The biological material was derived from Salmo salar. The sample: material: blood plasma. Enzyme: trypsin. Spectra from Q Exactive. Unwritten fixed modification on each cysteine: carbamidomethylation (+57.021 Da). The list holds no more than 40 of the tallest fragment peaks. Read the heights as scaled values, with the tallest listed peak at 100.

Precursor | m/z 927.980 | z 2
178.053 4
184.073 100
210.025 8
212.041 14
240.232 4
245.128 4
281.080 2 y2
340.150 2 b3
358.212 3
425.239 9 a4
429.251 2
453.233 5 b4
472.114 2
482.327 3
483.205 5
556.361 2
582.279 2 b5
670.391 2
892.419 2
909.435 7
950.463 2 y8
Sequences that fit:
  (-17.03)-QIDIEIPIPFIAQLDM(+15.99) (0.90)
Theoretical neutral mass: 1853.9485 Da | Backbone bonds with an ion: 5 of 15 | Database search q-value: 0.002 | Protein match: Apolipoprotein B-100 (LOC106571178, A0A1S3M854) | Residues: 3298-3313